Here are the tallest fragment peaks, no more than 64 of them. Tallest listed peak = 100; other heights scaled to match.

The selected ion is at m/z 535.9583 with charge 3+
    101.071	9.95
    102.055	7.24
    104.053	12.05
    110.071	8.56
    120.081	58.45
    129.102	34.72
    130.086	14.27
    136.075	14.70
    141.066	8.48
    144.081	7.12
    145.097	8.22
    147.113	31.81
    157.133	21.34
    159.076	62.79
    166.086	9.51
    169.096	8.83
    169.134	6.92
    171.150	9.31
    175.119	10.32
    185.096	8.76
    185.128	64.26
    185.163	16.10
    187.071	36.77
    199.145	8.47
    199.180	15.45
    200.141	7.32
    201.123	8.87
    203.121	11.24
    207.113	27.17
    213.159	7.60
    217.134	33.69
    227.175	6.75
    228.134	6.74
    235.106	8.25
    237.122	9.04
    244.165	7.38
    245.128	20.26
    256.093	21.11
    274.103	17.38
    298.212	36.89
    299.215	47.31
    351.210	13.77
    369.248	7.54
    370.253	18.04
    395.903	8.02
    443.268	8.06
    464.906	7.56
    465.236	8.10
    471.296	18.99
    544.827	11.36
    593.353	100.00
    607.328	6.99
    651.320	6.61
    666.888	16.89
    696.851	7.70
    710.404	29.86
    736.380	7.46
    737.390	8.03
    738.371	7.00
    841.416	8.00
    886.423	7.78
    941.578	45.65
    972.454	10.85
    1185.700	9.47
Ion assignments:
102.06 Imm-E
120.08 Imm-F
129.10 y1-18
130.09 y1-17
147.11 y1
159.08 a2
187.07 b2
207.11 internal SF-28
217.13 internal FP-28
235.11 internal SF
245.13 internal FP
256.09 b3-18
274.10 b3
471.30 y8(2+)
544.83 y9(2+)
593.35 y10(2+)
666.89 y11(2+)
710.40 y12(2+)
941.58 y8
1185.70 y10
Best hit: DASFPFPVRVETLK (prob. 90%)
Mods: none
Formula: C75H116N18O21
Error: -2.0 ppm
Precursor neutral mass: 1604.853 Da

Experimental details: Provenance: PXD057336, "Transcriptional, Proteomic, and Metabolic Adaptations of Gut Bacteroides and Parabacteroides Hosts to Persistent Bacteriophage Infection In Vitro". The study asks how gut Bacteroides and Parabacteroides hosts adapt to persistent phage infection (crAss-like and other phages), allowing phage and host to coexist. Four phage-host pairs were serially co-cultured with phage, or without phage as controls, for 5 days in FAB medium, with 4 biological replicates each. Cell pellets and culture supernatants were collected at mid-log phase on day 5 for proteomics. Enzyme: trypsin. Acquisition details: instrument Orbitrap Exploris 480, fragmentation HCD.